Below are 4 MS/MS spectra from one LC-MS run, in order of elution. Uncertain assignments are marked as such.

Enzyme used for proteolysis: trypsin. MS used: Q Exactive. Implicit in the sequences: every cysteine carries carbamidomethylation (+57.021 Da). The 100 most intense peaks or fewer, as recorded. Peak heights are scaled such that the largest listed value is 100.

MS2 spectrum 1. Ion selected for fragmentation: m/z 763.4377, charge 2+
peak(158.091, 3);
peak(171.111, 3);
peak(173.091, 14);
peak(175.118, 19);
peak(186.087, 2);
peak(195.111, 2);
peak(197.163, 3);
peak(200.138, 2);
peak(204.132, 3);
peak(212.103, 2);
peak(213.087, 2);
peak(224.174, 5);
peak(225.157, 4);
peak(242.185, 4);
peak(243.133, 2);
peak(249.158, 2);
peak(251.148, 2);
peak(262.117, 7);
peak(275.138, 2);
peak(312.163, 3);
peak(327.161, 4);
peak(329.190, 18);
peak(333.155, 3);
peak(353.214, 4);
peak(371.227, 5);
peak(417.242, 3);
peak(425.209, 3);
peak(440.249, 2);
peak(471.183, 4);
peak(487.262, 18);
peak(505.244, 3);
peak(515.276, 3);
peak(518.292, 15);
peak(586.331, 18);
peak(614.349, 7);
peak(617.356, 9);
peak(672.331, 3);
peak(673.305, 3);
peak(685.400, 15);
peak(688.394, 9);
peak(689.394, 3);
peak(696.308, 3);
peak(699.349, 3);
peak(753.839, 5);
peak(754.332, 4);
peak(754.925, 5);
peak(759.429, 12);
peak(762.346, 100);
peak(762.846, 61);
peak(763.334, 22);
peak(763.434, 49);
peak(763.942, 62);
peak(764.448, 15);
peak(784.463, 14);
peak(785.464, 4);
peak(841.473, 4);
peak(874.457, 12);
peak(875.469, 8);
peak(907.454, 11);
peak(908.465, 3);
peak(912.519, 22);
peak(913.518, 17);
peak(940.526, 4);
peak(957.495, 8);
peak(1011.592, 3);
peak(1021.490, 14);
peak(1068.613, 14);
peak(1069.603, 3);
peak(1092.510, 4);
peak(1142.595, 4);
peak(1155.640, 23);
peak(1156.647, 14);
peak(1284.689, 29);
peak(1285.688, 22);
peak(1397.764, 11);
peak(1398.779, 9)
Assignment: KVEAGQQVVVGTPGR picked at isotope +1, probability 90%
Modified residues: none; Stretches of unproven order: K1-Q6, G11-T12, P13-G14
Fragment ions:
m/z 158.091: y1-NH3
m/z 175.118: y1
m/z 312.163: y3-NH3
m/z 329.190: y3
m/z 487.262: y5
m/z 586.331: y6
m/z 685.400: y7
m/z 784.463: y8
m/z 785.464: y8 M+1
m/z 912.519: y9
m/z 913.518: y9 M+1

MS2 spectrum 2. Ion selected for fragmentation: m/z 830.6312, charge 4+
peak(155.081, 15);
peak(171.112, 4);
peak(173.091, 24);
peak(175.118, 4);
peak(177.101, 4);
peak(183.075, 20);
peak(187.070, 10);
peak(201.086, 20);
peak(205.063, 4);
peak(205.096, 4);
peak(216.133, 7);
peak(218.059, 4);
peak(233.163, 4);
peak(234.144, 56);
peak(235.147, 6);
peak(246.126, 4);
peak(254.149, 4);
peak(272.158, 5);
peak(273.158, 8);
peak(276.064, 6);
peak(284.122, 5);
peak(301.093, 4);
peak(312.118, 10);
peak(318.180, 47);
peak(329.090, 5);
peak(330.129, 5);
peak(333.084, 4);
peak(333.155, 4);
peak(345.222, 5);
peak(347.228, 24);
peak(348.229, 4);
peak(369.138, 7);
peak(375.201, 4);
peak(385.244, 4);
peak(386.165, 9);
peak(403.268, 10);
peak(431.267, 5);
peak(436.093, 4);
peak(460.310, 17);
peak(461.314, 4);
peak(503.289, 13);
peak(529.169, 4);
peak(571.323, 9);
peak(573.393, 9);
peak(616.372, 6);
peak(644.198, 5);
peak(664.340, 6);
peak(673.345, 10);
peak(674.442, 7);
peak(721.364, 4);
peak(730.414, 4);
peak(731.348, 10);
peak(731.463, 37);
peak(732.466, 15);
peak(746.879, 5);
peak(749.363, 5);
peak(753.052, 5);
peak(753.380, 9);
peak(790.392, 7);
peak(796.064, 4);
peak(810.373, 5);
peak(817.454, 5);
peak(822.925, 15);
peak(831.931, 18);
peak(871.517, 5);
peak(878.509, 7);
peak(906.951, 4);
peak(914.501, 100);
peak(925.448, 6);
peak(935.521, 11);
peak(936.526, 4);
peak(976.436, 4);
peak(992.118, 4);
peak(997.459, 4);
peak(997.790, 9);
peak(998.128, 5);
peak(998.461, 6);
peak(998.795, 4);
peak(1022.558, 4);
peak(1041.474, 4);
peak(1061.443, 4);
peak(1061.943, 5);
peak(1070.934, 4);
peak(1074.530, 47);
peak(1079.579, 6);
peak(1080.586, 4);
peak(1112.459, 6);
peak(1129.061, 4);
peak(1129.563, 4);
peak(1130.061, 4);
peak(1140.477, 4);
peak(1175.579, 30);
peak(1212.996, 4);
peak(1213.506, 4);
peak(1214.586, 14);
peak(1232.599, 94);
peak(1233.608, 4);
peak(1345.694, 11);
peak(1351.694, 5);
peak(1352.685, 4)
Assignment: none found

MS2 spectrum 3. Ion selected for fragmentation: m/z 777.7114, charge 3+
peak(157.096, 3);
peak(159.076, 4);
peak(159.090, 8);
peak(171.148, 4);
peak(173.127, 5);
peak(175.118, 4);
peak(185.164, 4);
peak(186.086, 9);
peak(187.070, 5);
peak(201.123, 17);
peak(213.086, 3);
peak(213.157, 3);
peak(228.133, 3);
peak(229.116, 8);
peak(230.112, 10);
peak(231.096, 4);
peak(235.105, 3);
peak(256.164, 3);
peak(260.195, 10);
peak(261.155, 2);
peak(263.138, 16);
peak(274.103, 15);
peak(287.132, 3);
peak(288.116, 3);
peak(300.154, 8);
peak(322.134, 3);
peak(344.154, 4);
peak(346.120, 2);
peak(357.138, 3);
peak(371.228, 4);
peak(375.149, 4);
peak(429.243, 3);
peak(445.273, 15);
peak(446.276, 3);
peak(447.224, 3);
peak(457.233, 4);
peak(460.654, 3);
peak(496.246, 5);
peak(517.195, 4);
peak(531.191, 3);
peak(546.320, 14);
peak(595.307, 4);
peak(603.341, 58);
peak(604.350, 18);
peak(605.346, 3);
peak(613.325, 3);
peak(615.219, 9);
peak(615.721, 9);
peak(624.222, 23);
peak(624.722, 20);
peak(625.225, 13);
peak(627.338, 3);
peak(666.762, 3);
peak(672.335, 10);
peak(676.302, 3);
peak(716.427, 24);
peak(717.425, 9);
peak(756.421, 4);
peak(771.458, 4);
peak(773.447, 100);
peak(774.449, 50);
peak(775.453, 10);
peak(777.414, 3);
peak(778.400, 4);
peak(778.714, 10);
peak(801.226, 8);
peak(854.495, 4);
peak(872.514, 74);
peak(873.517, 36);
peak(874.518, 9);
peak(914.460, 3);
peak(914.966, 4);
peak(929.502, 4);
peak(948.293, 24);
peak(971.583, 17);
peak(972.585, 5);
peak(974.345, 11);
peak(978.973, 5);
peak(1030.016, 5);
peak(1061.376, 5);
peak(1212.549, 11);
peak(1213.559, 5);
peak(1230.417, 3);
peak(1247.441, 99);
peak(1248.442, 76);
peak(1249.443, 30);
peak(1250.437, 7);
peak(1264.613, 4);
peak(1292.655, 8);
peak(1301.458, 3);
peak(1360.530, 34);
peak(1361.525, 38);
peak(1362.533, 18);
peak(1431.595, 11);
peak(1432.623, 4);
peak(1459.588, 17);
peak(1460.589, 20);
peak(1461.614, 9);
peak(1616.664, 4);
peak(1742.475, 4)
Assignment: SGETEDCFIADLVVGLGTGQIK with a sodium ion in place of a proton (+21.982 Da); the site is not settled, probability 90%
Fragment ions:
m/z 157.096: internal VG
m/z 159.076: internal GT
m/z 185.164: internal LV-CO
m/z 186.086: internal GQ
m/z 187.070: internal GE
m/z 201.123: internal DL-CO
m/z 213.086: internal ET-H2O
m/z 213.157: internal LV
m/z 228.133: internal GLG
m/z 229.116: internal DL
m/z 231.096: internal ET
m/z 256.164: internal VVG
m/z 260.195: y2
m/z 261.155: internal FI
m/z 274.103: b3
m/z 287.132: internal TGQ
m/z 288.116: internal GET
m/z 300.154: internal IAD
m/z 344.154: internal GTGQ
m/z 357.138: b4-H2O
m/z 371.228: y3-NH3
m/z 375.149: b4
m/z 445.273: y4
m/z 446.276: y4 M+1
m/z 447.224: internal FIAD
m/z 546.320: y5
m/z 603.341: y6
m/z 604.350: y6 M+1
m/z 716.427: y7
m/z 717.425: y7 M+1
m/z 756.421: y8-NH3
m/z 773.447: y8
m/z 774.449: y8 M+1
m/z 775.453: y8 M+2
m/z 801.226: b7
m/z 872.514: y9
m/z 873.517: y9 M+1
m/z 874.518: y9 M+2
m/z 914.460: y17^2+
m/z 914.966: y17^2+ M+1
m/z 948.293: b8
m/z 971.583: y10
m/z 972.585: y10 M+1
m/z 978.973: y18^2+
m/z 1061.376: b9
m/z 1247.441: b11
m/z 1248.442: b11 M+1
m/z 1249.443: b11 M+2
m/z 1250.437: b11 M+3
m/z 1360.530: b12
m/z 1361.525: b12 M+1
m/z 1362.533: b12 M+2
m/z 1431.595: a13
m/z 1459.588: b13
m/z 1460.589: b13 M+1

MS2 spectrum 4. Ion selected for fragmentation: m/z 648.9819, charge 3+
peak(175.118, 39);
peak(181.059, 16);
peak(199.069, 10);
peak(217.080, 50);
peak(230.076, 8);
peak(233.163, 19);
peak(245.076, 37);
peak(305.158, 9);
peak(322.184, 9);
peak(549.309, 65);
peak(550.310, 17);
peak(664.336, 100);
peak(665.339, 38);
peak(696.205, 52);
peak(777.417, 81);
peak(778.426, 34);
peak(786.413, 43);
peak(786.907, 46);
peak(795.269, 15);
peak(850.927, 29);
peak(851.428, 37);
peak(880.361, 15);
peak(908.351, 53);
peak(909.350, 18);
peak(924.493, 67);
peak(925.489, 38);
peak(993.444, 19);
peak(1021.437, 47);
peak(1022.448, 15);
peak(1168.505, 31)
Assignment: DEEGQDVLLFIDNIFR + a sodium ion in place of a proton (+21.982 Da) (site open), probability 90%
Fragment ions:
m/z 175.118: y1
m/z 217.080: a2
m/z 230.076: internal DN
m/z 245.076: b2
m/z 305.158: y2-NH3
m/z 322.184: y2
m/z 549.309: y4
m/z 550.310: y4 M+1
m/z 664.336: y5
m/z 665.339: y5 M+1
m/z 696.205: b6
m/z 777.417: y6
m/z 778.426: y6 M+1
m/z 786.413: y13^2+
m/z 786.907: y13^2+ M+1
m/z 795.269: b7
m/z 850.927: y14^2+
m/z 851.428: y14^2+ M+1
m/z 880.361: a8
m/z 908.351: b8
m/z 909.350: b8 M+1
m/z 924.493: y7
m/z 925.489: y7 M+1
m/z 993.444: a9
m/z 1021.437: b9
m/z 1022.448: b9 M+1
m/z 1168.505: b10